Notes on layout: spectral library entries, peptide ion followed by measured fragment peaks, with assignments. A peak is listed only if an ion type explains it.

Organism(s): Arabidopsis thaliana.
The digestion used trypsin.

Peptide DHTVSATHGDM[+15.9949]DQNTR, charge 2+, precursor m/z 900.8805
175.118 34 y1
253.093 396 b2
310.114 32 int HGD
336.130 200 b3-H2O
354.141 312 b3
435.199 158 b4-H2O
453.211 119 b4
518.268 278 y4
522.231 34 b5-H2O
540.240 53 b5
593.268 50 b6-H2O
611.275 53 b6
633.294 28 y5
694.319 53 b7-H2O
716.333 104 y6-CH4SO
774.839 80 y14^2
780.331 39 y6
831.382 40 b8-H2O
868.882 999 p-CH4SO^2
891.875 511 p-H2O^2
952.375 147 y8
1025.441 94 y9-CH4SO
1089.435 152 y9
1190.485 110 y10
1261.513 55 y11
1284.551 332 y12-CH4SO
1383.615 45 y13-CH4SO
1447.628 153 y13
Certainty: 0.99

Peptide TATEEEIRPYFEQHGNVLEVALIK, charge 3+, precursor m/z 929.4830
145.096 117 a2
147.112 155 y1
173.091 113 b2
256.128 35 b3-H2O
260.195 166 y2
274.139 38 b3
373.279 76 y3
444.316 78 y4
543.385 53 y5
596.853 198 y11^2
651.875 88 y12-H2O^2
660.882 35 y12^2
672.425 51 y6
785.511 119 y7
866.401 174 b14^2
872.117 270 y22^3
884.575 47 y8
894.911 137 b15^2
923.473 442 p-H2O^3
951.927 279 b16^2
998.627 76 y9
1001.463 320 b17^2
1007.041 95 y17^2
1049.486 34 b18-NH3^2
1055.642 349 y10
1058.000 221 b18^2
1114.017 106 b19-NH3^2
1122.527 873 b19^2
1128.111 48 y19^2
1163.052 105 b20-H2O^2
1172.062 523 b20^2
1198.565 108 b21-H2O^2
1207.577 999 b21^2
1257.149 146 y21^2
1264.119 495 b22^2
1307.667 288 y22^2
1337.633 65 b11
1466.673 318 b12
1566.743 72 a13
1594.734 454 b13
1731.798 45 b14
Certainty: 0.99

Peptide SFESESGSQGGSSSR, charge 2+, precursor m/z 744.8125
175.118 43 y1
199.070 51 int ES-H2O
207.112 999 a2
217.080 67 int ES
235.107 451 b2
364.149 99 b3
433.168 93 b4-H2O
550.261 333 y6
678.318 166 y7
765.349 105 y8
822.367 664 y9
909.401 885 y10
1125.467 839 y12
1254.507 291 y13
Certainty: 0.99

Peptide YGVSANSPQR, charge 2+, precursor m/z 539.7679
175.116 383 y1
221.092 270 b2
244.128 51 int GVS
258.144 50 int VSA
400.228 99 y3
487.263 122 y4
601.306 219 y5
672.339 266 y6
741.354 73 y7-H2O
759.373 999 y7
915.461 310 y9
Certainty: 0.99

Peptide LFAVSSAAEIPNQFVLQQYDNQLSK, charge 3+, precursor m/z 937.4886
147.112 81 y1
212.102 206 int PN
233.163 296 a2
234.144 200 y2
242.149 79 int LQ
243.110 82 int NQ
261.157 410 b2
332.196 453 b3
340.160 539 int PNQ
347.227 148 y3
403.272 103 a4
431.266 91 b4
475.287 76 y4
487.229 310 int PNQF
553.262 81 y9-H2O^2
586.296 261 int PNQFV
589.331 244 y5
658.350 121 b7-H2O
676.366 103 b7
699.383 191 int PNQFVL
704.356 337 y6
747.403 101 b8
858.431 142 b9-H2O
867.418 590 y7
876.443 429 b9
902.948 182 y15-NH3^2
911.457 473 y15^2
967.996 137 y16^2
971.519 135 b10-H2O
978.452 261 y8-NH3
989.526 395 b10
995.476 570 y8
1105.525 79 y9-H2O
1106.508 390 y9-NH3
1123.533 546 y9
1219.591 130 y10-NH3
1236.618 999 y10
1318.664 86 y11-NH3
1328.682 132 b13
1335.687 459 y11
1482.757 313 y12
1804.878 115 y15-NH3
1821.902 517 y15
Certainty: 0.90